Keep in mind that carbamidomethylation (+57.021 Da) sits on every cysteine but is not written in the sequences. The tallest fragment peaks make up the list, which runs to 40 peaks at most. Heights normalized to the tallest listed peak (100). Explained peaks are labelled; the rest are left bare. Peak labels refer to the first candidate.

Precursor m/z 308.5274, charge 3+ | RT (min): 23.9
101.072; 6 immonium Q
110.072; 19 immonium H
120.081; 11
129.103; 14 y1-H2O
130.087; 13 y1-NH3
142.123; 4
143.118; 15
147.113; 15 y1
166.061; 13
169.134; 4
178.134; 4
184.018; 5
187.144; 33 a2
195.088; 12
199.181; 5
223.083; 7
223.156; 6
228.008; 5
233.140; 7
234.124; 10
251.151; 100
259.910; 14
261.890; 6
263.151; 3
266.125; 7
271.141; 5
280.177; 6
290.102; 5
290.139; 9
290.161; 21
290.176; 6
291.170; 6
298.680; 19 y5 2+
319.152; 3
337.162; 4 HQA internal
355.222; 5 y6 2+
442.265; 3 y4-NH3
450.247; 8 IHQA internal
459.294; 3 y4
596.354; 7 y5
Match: TIIHQAIK
Posterior probability: 99%
Other contenders: nothing close
PTMs: none
Chemical formula: C42H74N12O11
Error: +0.4 ppm
Cleavages seen: 4 of 7
Organism: Homo sapiens
Measured neutral mass: 922.560 Da
Stretches of unproven order: T1-I2, Q5-I7

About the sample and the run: Species sampled: Homo sapiens. Sample conditions: strain: U2OS; material: cells; treatment: MG132 (proteasome inhibitor); dose: 10 µM; time: 4 h; medium: DMEM with 10% fetal bovine serum; extract: diGly (K-ε-GG) antibody enrichment; fraction: pool P2. Proteolytic enzyme: trypsin. The peptide ions were fragmented by HCD; the mass spectrometer was Q Exactive.